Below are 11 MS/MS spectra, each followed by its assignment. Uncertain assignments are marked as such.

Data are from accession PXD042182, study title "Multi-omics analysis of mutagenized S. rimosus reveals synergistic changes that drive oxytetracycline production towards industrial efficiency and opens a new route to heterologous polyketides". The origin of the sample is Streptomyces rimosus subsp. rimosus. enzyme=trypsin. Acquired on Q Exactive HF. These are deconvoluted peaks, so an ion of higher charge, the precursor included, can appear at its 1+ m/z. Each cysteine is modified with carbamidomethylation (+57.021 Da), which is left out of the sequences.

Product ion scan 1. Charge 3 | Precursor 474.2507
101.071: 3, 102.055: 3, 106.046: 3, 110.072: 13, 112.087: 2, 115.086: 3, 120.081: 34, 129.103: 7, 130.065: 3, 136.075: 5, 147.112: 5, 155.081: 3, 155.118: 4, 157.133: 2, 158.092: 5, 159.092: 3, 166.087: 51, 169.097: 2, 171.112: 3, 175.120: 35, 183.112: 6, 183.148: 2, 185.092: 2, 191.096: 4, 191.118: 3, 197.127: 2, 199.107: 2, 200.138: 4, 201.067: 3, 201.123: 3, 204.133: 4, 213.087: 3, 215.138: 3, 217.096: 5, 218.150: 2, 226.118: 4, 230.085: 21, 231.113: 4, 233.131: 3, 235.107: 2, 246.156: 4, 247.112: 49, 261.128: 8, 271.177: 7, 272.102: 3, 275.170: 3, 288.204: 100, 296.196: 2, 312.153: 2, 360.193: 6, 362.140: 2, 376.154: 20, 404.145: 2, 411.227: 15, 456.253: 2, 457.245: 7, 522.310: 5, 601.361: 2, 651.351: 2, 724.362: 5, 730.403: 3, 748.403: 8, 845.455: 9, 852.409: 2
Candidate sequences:
* EWLFPPEPHLR [very high]
Molecular formula: C69H97N17O16; Calculated monoisotopic mass: 1419.7299 Da; Precursor neutral mass: 1419.730 Da
Peak assignments:
288.204 → y2
175.120 → y1
120.081 → immonium F
110.072 → immonium H
845.455 → y7
748.403 → y6
271.177 → y2-NH3
522.310 → y4
158.092 → y1-NH3
102.055 → a1
159.092 → immonium W
112.087 → immonium R-NH3
651.351 → y5

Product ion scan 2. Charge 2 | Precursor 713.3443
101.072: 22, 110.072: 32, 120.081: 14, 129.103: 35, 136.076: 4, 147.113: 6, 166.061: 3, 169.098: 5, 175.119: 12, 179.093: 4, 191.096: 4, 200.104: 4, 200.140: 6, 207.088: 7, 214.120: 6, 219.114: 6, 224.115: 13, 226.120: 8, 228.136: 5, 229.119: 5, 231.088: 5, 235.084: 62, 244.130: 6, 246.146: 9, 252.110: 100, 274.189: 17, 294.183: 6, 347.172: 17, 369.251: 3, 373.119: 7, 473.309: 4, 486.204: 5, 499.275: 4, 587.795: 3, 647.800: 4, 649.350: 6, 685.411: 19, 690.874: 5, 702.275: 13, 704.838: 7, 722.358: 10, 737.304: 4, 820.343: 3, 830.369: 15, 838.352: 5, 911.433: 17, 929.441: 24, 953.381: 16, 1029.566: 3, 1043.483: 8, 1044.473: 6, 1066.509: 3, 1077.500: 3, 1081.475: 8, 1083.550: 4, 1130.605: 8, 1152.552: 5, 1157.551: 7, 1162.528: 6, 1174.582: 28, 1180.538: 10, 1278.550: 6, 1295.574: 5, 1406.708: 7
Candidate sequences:
* NHPDCLTDKVNL [very high]
Molecular formula: C59H96N18O21S; Calculated monoisotopic mass: 1424.6718 Da; Precursor neutral mass: 1424.674 Da
Peak assignments:
252.110 → b2
235.084 → b2-NH3
110.072 → immonium H
1174.582 → y10
953.381 → b8
224.115 → a2
702.275 → int. PDCLTD
1180.538 → b10
246.146 → y2
1081.475 → b9
1157.551 → y10-NH3
704.838 → precursor-NH3^2
373.119 → int. PDC
1162.528 → b10-H2O
214.120 → int. VN
244.130 → int. DK
1152.552 → a10
229.119 → y2-NH3
228.136 → y2-H2O
838.352 → b7
486.204 → int. PDCL
473.309 → y4
737.304 → b6
647.800 → b11^2
587.795 → y10^2
820.343 → b7-H2O

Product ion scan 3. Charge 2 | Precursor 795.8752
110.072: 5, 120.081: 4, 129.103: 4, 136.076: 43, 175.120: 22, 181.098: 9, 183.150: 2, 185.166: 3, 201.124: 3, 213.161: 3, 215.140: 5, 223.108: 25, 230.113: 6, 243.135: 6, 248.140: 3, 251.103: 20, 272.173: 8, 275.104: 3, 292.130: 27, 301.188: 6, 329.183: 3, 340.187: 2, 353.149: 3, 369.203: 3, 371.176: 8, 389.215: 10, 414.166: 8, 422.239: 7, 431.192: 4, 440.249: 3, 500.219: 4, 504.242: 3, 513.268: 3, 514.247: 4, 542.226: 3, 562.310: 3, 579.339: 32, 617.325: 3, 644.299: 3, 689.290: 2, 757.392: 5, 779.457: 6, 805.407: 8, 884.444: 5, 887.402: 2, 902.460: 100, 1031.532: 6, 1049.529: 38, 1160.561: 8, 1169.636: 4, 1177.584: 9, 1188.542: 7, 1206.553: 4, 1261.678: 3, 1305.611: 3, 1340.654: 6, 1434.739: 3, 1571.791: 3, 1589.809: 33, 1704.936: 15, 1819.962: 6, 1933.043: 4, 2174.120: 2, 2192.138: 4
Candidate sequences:
* SYYQFPSTLDVDR [very high]
Molecular formula: C72H103N17O24; Calculated monoisotopic mass: 1589.7362 Da; Precursor neutral mass: 1589.736 Da
Peak assignments:
902.460 → y8
136.076 → immonium Y
1049.529 → y9
292.130 → int. YQ
223.108 → a2
175.120 → y1
251.103 → b2
389.215 → y3
1177.584 → y10
1160.561 → y10-NH3
805.407 → y7
414.166 → b3
1340.654 → y11
884.444 → y8-H2O
215.140 → int. TL
120.081 → immonium F
504.242 → y4
542.226 → b4
617.325 → y5
689.290 → b5

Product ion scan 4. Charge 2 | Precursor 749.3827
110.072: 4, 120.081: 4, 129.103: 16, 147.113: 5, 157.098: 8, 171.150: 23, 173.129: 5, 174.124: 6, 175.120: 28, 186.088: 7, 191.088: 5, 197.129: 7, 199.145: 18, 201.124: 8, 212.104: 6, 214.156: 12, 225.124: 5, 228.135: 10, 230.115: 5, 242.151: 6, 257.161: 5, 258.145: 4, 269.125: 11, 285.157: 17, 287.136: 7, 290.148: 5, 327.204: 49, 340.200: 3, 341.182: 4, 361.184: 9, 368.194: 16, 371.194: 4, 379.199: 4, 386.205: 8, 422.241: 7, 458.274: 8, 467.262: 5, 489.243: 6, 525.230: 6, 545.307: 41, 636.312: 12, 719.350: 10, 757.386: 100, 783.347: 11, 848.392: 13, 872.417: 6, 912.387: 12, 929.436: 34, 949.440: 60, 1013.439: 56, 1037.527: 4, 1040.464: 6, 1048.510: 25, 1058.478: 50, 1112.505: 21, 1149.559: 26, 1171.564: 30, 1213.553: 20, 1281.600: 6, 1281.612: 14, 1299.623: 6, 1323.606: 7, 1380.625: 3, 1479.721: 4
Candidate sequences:
* VVQIEGDPDSPVSR [very high]
Molecular formula: C63H104N18O24; Calculated monoisotopic mass: 1496.7471 Da; Precursor neutral mass: 1496.751 Da
Peak assignments:
757.386 → y7
1058.478 → y10
327.204 → b3
545.307 → y5
929.436 → y9
1171.564 → y11
175.120 → y1
171.150 → a2
199.145 → b2
1281.612 → y12-H2O
214.156 → int. QI-CO
228.135 → int. VQ
458.274 → y4
197.129 → int. PV
242.151 → int. QI
1040.464 → y10-H2O
1299.623 → y12
872.417 → y8
371.194 → int. QIE
379.199 → y7^2

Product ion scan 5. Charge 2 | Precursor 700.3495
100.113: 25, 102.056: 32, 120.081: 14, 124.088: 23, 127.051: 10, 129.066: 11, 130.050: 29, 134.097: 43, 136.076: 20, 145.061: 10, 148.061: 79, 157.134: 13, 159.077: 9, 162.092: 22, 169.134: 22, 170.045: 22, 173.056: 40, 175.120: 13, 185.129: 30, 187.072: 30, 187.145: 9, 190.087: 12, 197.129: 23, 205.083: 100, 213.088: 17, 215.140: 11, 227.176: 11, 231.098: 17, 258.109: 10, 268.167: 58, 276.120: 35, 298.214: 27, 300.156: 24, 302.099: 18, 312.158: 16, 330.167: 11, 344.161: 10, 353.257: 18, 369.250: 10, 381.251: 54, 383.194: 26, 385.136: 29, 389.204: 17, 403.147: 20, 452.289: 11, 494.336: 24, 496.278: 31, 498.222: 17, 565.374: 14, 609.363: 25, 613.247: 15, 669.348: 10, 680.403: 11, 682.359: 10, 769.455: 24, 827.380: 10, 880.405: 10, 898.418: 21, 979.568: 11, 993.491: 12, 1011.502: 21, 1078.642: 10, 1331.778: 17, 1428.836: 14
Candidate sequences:
* GDETLDPVALLAGE [very high]
Molecular formula: C60H98N14O24; Calculated monoisotopic mass: 1398.6878 Da; Precursor neutral mass: 1398.684 Da
Peak assignments:
205.083 → y2
148.061 → y1
268.167 → int. PVA
381.251 → int. PVAL
173.056 → b2
276.120 → y3
102.056 → immonium E
187.072 → y2-H2O
130.050 → y1-H2O
385.136 → b4-H2O
298.214 → int. ALL
383.194 → int. DPVA
494.336 → int. PVALL
769.455 → y8
1011.502 → b10
898.418 → b9
403.147 → b4
302.099 → b3
498.222 → b5-H2O
389.204 → y4
312.158 → int. DPV
613.247 → b6-H2O
565.374 → int. PVALLA
993.491 → b10-H2O
330.167 → int. TLD
369.250 → int. ALLA
145.061 → a2
827.380 → b8
258.109 → y3-H2O
880.405 → b9-H2O

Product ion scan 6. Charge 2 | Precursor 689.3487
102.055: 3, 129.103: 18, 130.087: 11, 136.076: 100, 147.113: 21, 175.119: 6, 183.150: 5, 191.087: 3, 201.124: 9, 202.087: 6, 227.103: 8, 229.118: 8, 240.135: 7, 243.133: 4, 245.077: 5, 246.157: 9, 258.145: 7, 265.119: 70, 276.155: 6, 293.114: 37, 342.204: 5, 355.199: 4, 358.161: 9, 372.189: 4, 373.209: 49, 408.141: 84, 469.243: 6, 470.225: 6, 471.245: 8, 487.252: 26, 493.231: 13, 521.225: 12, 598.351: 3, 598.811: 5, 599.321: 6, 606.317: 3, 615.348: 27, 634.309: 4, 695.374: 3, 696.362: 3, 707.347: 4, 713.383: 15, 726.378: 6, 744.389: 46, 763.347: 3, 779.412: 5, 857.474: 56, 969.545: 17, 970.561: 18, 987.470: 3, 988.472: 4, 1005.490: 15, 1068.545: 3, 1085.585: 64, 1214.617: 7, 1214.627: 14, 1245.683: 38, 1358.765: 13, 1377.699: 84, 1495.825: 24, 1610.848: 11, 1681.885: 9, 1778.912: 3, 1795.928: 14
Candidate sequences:
* YEDLLEKNPEK [very high]
Molecular formula: C61H96N14O22; Calculated monoisotopic mass: 1376.6824 Da; Precursor neutral mass: 1376.683 Da
Peak assignments:
136.076 → immonium Y
1377.699 → precursor
408.141 → b3
265.119 → a2
1085.585 → y9
857.474 → y7
373.209 → y3
744.389 → y6
293.114 → b2
615.348 → y5
487.252 → y4
147.113 → y1
129.103 → y1-H2O
970.561 → y8
1005.490 → b8
1214.627 → y10
493.231 → a4
521.225 → b4
130.087 → y1-NH3
201.124 → int. DL-CO
358.161 → int. EDL
471.245 → int. EDLL
229.118 → int. DL
227.103 → int. PE
258.145 → y2-H2O
276.155 → y2
726.378 → y6-H2O
469.243 → y4-H2O
470.225 → y4-NH3
245.077 → int. ED
598.811 → y10-H2O^2
342.204 → int. DLL
355.199 → y3-H2O
634.309 → b5
243.133 → int. LE
988.472 → b8-NH3
372.189 → int. EKN
606.317 → a5
763.347 → b6
987.470 → b8-H2O
102.055 → immonium E

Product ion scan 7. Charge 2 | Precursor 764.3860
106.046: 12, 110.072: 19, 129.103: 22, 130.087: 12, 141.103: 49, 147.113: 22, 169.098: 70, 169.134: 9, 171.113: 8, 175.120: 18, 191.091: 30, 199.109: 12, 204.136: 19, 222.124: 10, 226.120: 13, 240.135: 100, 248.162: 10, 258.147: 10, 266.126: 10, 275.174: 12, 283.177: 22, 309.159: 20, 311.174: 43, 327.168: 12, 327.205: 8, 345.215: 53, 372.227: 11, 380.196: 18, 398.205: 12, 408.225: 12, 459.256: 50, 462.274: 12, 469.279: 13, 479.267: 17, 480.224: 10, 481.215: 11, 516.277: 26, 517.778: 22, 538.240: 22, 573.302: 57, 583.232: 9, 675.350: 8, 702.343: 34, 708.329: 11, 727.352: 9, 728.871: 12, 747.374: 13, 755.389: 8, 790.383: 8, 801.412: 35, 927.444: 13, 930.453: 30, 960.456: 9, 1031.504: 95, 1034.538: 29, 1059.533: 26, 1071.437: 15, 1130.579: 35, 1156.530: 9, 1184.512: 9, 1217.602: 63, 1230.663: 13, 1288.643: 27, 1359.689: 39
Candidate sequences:
* APAASVTEVEGGPGTGK [very high]
Molecular formula: C64H106N18O25; Calculated monoisotopic mass: 1526.7577 Da; Precursor neutral mass: 1526.757 Da
Peak assignments:
240.135 → b3
1031.504 → y11
169.098 → b2
1217.602 → y13
573.302 → y7
459.256 → y5
141.103 → a2
311.174 → b4
1359.689 → y15
801.412 → y9
1130.579 → y12
702.343 → y8
930.453 → y10
1288.643 → y14
516.277 → y6
147.113 → y1
129.103 → y1-H2O
283.177 → a4
204.136 → y2
380.196 → b5-H2O
479.267 → b6-H2O
327.168 → int. PAAS
398.205 → b5
728.871 → y16^2
130.087 → y1-NH3
222.124 → b3-H2O
258.147 → int. ASV
755.389 → precursor-H2O^2

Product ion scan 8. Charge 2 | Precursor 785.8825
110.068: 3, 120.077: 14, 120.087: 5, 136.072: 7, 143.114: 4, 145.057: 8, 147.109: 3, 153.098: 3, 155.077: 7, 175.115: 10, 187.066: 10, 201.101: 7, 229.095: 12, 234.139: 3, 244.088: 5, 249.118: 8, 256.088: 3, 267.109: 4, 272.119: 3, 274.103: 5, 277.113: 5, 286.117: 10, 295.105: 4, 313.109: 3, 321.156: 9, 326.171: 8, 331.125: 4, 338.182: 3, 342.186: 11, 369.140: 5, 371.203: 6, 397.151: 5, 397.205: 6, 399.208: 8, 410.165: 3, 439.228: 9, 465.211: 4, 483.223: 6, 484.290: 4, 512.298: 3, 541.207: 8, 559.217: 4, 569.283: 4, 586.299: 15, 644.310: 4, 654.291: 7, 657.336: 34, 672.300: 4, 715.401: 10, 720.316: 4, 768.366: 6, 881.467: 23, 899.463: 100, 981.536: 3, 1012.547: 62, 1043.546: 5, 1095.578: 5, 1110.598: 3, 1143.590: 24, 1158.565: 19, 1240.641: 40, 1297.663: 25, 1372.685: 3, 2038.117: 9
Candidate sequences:
* SGEGPMLIEAFTYR [very high]
Molecular formula: C70H107N17O22S; Calculated monoisotopic mass: 1569.7497 Da; Precursor neutral mass: 1569.750 Da
Peak assignments:
899.463 → y7
1012.547 → y8
1240.641 → y10
657.336 → y5
1297.663 → y11
1143.590 → y9
586.299 → y4
342.186 → int. PML
439.228 → y3
321.156 → y2-NH3
399.208 → int. GPML
541.207 → b6-H2O
654.291 → b7-H2O
768.366 → y6-H2O
483.223 → int. AFTY
274.103 → b3
672.300 → b7
331.125 → b4
559.217 → b6
644.310 → a7
410.165 → b5-H2O
338.182 → y2

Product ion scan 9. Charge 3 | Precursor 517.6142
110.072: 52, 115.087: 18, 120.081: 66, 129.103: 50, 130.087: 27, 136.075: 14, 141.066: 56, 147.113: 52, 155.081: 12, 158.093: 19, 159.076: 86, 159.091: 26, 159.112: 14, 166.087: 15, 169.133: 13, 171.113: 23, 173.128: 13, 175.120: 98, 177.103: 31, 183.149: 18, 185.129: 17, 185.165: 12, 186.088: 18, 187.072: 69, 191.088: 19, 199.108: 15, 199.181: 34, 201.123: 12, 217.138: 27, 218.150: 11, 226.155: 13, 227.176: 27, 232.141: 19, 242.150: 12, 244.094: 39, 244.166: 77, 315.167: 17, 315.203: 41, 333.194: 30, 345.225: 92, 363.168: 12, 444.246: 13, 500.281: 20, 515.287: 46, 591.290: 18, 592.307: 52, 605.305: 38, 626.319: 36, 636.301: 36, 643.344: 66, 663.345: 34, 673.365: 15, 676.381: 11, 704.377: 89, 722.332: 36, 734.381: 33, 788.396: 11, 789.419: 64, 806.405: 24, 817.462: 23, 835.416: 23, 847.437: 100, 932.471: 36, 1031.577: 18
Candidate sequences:
* RYDAVVIAAGATTSR [high]
Molecular formula: C66H111N21O22; Calculated monoisotopic mass: 1549.8213 Da; Precursor neutral mass: 1549.821 Da
Peak assignments:
175.120 → y1
704.377 → b6
592.307 → y6
605.305 → b5
663.345 → y7
734.381 → y8
817.462 → b7
158.093 → y1-NH3
136.075 → immonium Y
676.381 → a6

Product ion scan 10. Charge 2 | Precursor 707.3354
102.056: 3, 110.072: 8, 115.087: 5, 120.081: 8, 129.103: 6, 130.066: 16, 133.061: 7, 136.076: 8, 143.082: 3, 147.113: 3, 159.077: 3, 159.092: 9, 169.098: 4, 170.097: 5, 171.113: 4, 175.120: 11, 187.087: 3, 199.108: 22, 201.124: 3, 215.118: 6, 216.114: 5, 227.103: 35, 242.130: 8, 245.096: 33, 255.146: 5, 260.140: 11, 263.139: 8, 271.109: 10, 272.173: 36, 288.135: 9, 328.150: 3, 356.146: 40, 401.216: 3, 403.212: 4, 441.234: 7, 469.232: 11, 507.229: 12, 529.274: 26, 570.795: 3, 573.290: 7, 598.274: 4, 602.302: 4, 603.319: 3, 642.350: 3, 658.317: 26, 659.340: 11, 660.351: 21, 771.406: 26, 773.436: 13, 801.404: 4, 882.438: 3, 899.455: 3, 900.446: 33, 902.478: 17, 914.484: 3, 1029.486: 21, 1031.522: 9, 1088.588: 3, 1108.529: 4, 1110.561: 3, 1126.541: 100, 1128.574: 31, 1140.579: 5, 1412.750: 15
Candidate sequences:
* WTPEEIEGAEPR [very high]
Molecular formula: C62H92N16O22; Calculated monoisotopic mass: 1412.6572 Da; Precursor neutral mass: 1412.656 Da
Peak assignments:
1126.541 → y10
356.146 → int. PEE
272.173 → y2
227.103 → int. PE
900.446 → y8
529.274 → y5
658.317 → y6
771.406 → y7
199.108 → int. TP
1029.486 → y9
260.140 → a2
175.120 → y1
469.232 → int. PEEI
159.092 → immonium W
288.135 → b2
255.146 → y2-NH3
1108.529 → y10-H2O
598.274 → int. PEEIE
171.113 → int. TP-CO
328.150 → int. TPE
102.056 → immonium E
401.216 → y3
882.438 → y8-H2O

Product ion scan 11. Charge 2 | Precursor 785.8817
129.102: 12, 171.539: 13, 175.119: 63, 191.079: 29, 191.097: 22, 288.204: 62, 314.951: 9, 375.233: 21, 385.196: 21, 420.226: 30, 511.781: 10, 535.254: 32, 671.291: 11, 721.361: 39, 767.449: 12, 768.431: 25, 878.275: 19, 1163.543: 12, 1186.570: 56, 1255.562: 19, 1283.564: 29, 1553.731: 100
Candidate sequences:
* NNRPENAAGTEELR [low]
Precursor neutral mass: 1569.749 Da
Peak assignments:
175.119 → y1
288.204 → y2
1186.570 → y11
1283.564 → b12
385.196 → b3
1255.562 → a12